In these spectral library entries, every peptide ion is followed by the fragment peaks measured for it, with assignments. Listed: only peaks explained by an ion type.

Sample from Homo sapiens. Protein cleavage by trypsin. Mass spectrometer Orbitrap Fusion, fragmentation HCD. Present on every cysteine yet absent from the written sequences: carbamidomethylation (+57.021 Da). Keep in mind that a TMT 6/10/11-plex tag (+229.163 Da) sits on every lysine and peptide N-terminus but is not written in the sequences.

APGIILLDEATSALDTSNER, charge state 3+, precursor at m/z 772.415
mz=175.119 | ab=10 | ion=y1 / mz=199.180 | ab=3 | ion=int(II-CO) / mz=227.175 | ab=4 | ion=int(II) / mz=229.118 | ab=6 | ion=int(LD) / mz=230.170 | ab=6 | ion=cleaved tag / mz=245.077 | ab=12 | ion=int(DE) / mz=301.207 | ab=11 | ion=b1 / mz=304.161 | ab=3 | ion=y2 / mz=316.112 | ab=5 | ion=int(DEA) / mz=342.202 | ab=13 | ion=int(LLD) /
mz=358.161 | ab=7 | ion=int(LDE) / mz=401.177 | ab=3 | ion=y3-NH3 / mz=418.204 | ab=4 | ion=y3 / mz=455.283 | ab=8 | ion=b3 / mz=471.244 | ab=3 | ion=int(LLDE) / mz=505.236 | ab=7 | ion=y4 / mz=540.370 | ab=3 | ion=a4 / mz=568.365 | ab=53 | ion=b4 / mz=606.284 | ab=36 | ion=y5 / mz=681.450 | ab=100 | ion=b5 /
mz=703.301 | ab=3 | ion=y6-H2O / mz=721.311 | ab=33 | ion=y6 / mz=794.534 | ab=62 | ion=b6 / mz=816.387 | ab=3 | ion=y7-H2O / mz=834.395 | ab=37 | ion=y7 / mz=905.432 | ab=30 | ion=y8 / mz=907.618 | ab=22 | ion=b7 / mz=974.455 | ab=4 | ion=y9-H2O / mz=992.464 | ab=39 | ion=y9 / mz=1022.646 | ab=15 | ion=b8 /
mz=1075.499 | ab=5 | ion=y10-H2O / mz=1093.511 | ab=35 | ion=y10 / mz=1146.544 | ab=5 | ion=y11-H2O / mz=1151.689 | ab=10 | ion=b9 / mz=1164.548 | ab=17 | ion=y11 / mz=1222.722 | ab=5 | ion=b10 / mz=1275.581 | ab=3 | ion=y12-H2O / mz=1293.588 | ab=6 | ion=y12 / mz=1390.603 | ab=6 | ion=y13-H2O / mz=1408.619 | ab=15 | ion=y13 /
mz=1503.692 | ab=3 | ion=y14-H2O / mz=1521.700 | ab=3 | ion=y14
How sure: confident, 99%

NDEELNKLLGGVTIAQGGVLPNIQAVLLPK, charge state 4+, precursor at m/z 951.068
mz=200.103 | ab=3 | ion=int(AQ) / mz=212.103 | ab=16 | ion=int(PN) / mz=230.170 | ab=4 | ion=cleaved tag / mz=299.171 | ab=2 | ion=int(QAV) / mz=313.187 | ab=2 | ion=int(IAQ) / mz=325.187 | ab=13 | ion=int(LPN) / mz=376.275 | ab=9 | ion=y1 / mz=438.271 | ab=2 | ion=int(LPNI) / mz=453.245 | ab=12 | ion=int(PNIQ) / mz=459.240 | ab=3 | ion=b2 /
mz=473.328 | ab=100 | ion=y2 / mz=524.283 | ab=11 | ion=int(PNIQA) / mz=586.413 | ab=25 | ion=y3 / mz=623.351 | ab=5 | ion=int(PNIQAV) / mz=651.358 | ab=3 | ion=b7 2+ / mz=661.427 | ab=2 | ion=y10 2+ / mz=699.497 | ab=23 | ion=y4 / mz=707.901 | ab=4 | ion=b8 2+ / mz=764.444 | ab=8 | ion=b9 2+ / mz=792.955 | ab=4 | ion=b10 2+ /
mz=798.565 | ab=13 | ion=y5 / mz=821.464 | ab=5 | ion=b11 2+ / mz=869.602 | ab=10 | ion=y6 / mz=870.999 | ab=10 | ion=b12 2+ / mz=912.517 | ab=5 | ion=b13-H2O 2+ / mz=921.524 | ab=14 | ion=b13 2+ / mz=969.060 | ab=6 | ion=b14-H2O 2+ / mz=978.065 | ab=14 | ion=b14 2+ / mz=997.661 | ab=8 | ion=y7 / mz=1013.583 | ab=18 | ion=b15 2+ /
mz=1077.612 | ab=13 | ion=b16 2+ / mz=1106.125 | ab=6 | ion=b17 2+ / mz=1126.124 | ab=2 | ion=b18-NH3 2+ / mz=1134.634 | ab=25 | ion=b18 2+ / mz=1175.658 | ab=3 | ion=b19-NH3 2+ / mz=1184.168 | ab=37 | ion=b19 2+ / mz=1232.201 | ab=4 | ion=b20-NH3 2+ / mz=1240.710 | ab=45 | ion=b20 2+ / mz=1321.840 | ab=6 | ion=y10 / mz=1527.882 | ab=2 | ion=b9
How sure: confident, 99%